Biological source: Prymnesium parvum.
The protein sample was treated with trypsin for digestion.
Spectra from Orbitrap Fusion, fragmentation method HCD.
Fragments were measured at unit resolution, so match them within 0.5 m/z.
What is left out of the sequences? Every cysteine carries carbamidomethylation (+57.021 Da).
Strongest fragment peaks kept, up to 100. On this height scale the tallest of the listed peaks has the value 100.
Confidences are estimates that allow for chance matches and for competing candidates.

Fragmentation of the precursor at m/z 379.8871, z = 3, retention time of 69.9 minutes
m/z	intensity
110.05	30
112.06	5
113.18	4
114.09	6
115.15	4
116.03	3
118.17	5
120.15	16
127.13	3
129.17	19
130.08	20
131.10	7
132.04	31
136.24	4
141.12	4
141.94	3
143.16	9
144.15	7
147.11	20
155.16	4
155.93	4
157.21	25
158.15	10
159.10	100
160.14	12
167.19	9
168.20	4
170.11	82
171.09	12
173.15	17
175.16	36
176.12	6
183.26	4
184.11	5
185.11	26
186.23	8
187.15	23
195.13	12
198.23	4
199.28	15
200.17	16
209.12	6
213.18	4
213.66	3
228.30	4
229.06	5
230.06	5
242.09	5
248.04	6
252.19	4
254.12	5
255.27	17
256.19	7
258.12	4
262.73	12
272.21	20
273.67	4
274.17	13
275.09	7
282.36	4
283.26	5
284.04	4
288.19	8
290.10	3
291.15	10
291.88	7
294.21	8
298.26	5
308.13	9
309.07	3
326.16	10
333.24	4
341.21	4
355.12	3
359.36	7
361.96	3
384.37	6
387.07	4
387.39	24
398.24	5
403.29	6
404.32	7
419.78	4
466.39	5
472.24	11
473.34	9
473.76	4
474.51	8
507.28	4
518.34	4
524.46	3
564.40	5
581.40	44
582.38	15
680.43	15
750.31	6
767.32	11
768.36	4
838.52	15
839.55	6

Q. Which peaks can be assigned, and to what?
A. {"175.16": "y1", "274.17": "y2", "387.39": "y3", "262.73": "y4²⁺", "581.40": "y5", "291.15": "y5²⁺", "680.43": "y6", "838.52": "y8", "419.78": "y8²⁺", "157.21": "y1-H2O", "272.21": "a2", "110.05": "imm(H)", "159.10": "imm(W)", "582.38": "y5 iso1", "839.55": "y8 iso1"}

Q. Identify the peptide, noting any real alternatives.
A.
* WLASVGHLVR (very strong, 99%)

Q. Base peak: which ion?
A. At m/z 159.10 the ion is imm(W), which denotes the immonium ion of tryptophan.

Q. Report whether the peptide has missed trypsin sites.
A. Zero.

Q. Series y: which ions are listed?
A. y1, y2, y3, y4, y5, y6 and y8.